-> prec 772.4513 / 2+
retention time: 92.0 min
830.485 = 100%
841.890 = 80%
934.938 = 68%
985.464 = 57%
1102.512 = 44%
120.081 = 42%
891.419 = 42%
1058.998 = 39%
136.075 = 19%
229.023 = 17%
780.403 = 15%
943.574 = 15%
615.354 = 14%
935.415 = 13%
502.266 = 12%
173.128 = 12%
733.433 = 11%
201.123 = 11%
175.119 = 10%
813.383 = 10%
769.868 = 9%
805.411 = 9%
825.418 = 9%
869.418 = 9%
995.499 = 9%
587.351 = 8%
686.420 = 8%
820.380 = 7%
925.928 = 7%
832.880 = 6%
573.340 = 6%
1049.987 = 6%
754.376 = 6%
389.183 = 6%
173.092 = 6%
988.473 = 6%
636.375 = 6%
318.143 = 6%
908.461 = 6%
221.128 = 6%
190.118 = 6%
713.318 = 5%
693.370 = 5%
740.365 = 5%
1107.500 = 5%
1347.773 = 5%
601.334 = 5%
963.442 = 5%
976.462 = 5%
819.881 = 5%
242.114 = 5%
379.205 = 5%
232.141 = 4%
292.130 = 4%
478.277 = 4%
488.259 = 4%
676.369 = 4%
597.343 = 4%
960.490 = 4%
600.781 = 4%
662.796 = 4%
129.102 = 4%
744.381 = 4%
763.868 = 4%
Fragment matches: 175.12 y(1) +R; 636.38 y(6); 733.43 y(7) +P; 830.49 y(8) +P; 943.57 y(9) +L; 1347.77 y(13); 601.33 b(6); 573.34 a(6); 242.11 PGS internal; 292.13 GSF internal; 389.18 PGSF internal; 502.27 PGSFL internal; 120.08 immonium F
Possible identities:
1) VPGSFLLPPPPPVAR - 99%
PTMs: none
Molecular formula: C75H118N18O17
Bond coverage: 6 of 14
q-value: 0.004
From protein: Nuclear factor 1 X-type (NFIX, Q14938)
Protein's organism: Homo sapiens
Order not fixed by the main ion series: V1-P2, G3-L6, P10-A14

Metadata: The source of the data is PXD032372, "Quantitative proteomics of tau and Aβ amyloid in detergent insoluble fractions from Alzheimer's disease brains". Source organism: Homo sapiens. Sample details: material: frontal cortex; clinical group: Alzheimer's disease. Proteolytic enzyme: trypsin. Measured on Orbitrap Eclipse (HCD).